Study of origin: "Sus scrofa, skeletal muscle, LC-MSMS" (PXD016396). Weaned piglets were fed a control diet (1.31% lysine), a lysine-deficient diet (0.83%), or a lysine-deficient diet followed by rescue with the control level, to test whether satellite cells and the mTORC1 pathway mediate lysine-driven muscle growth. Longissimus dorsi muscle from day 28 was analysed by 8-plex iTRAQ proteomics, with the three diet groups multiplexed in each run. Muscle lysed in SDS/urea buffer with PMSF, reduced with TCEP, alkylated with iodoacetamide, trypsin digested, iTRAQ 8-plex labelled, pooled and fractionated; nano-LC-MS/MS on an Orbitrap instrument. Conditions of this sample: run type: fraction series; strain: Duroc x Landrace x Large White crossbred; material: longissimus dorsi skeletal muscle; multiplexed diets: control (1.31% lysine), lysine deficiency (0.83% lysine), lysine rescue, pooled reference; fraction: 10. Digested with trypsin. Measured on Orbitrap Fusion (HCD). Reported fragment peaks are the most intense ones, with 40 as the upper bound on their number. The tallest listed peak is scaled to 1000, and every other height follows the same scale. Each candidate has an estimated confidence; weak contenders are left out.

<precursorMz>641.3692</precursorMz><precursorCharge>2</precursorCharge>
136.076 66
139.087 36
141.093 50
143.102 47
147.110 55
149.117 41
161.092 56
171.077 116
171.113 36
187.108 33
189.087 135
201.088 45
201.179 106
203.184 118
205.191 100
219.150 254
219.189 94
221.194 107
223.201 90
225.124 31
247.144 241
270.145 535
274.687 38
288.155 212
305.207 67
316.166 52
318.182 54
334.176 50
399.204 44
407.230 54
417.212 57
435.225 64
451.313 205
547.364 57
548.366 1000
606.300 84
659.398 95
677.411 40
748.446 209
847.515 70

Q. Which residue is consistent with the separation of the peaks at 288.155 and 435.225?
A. The interval measures 147.070 and matches phenylalanine (F), residue mass 147.068.

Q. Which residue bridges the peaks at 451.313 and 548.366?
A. They sit 97.053 apart, and that matches proline (P) (residue mass 97.053).

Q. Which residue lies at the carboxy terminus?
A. That is lysine (K).

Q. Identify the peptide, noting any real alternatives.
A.
  TSVFVAEPK(+304.21) (99%)

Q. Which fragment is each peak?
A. y1 = 451.313, y2 = 548.366, y3 = 677.411, y4 = 748.446, y5 = 847.515, b2 = 189.087, b3 = 288.155, b4 = 435.225, y3-H2O = 659.398, b2-H2O = 171.077, b3-H2O = 270.145, b4-H2O = 417.212, a2 = 161.092, a4 = 407.230, VA internal = 171.113, SV internal = 187.108, AE internal = 201.088, VF-CO internal = 219.150, VF internal = 247.144, SVF-H2O internal = 316.166, FVA internal = 318.182, SVF internal = 334.176

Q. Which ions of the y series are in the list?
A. y1, y2, y3, y4 and y5.

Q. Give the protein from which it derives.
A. Myosin-2 (MYH2, Q9TV63), residues 36 to 44; number of other genes with the same peptide: 12.